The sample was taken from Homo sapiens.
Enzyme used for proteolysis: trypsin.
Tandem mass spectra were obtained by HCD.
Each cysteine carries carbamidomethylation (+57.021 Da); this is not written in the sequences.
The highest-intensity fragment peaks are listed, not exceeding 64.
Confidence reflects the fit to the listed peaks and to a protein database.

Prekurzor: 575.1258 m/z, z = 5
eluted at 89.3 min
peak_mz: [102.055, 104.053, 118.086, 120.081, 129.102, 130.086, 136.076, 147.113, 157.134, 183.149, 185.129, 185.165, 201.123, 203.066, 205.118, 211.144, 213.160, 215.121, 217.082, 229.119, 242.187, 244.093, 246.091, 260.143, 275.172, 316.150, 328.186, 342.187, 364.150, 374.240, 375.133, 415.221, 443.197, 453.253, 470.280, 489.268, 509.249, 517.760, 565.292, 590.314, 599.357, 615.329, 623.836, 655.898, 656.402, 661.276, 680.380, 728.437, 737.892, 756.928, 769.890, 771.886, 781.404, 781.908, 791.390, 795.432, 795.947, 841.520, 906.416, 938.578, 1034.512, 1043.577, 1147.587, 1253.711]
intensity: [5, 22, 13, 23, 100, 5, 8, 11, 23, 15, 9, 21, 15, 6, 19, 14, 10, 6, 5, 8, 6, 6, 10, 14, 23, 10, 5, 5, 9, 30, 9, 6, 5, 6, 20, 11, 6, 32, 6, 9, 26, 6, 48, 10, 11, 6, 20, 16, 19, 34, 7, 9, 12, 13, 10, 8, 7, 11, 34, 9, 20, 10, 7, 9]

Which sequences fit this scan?
KMPLPLKLFEISDIVIKDSNTDVGAK (99%)

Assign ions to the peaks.
147.113 is y1, 275.172 is y3, 374.240 is y4, 489.268 is y5, 590.314 is y6, 791.390 is y8, 906.416 is y9, 1034.512 is y10, 517.760 is y10++, 1147.587 is y11, 623.836 is y12++, 680.380 is y13++, 737.892 is y14++, 781.404 is y15++, 260.143 is b2, 470.280 is b4, 599.357 is b10++, 655.898 is b11++, 756.928 is b13++, 129.102 is y1-H2O, 130.086 is y1-NH3, 201.123 is y2-NH3, 509.249 is y10-NH3++, 565.292 is y11-H2O++, 453.253 is b4-NH3, 183.149 is internal PL-CO, 185.165 is internal IV-CO, 203.066 is internal SD, 211.144 is internal PL, 213.160 is internal IV, 217.082 is internal TD, 229.119 is internal DI, 242.187 is internal LK, 316.150 is internal ISD, 328.186 is internal DIV, 342.187 is internal MPL, 415.221 is internal SDIV, 728.437 is internal PLKLFE, 102.055 is imm E, 104.053 is imm M, 120.081 is imm F, 656.402 is b11++ 13C, 781.908 is y15++ 13C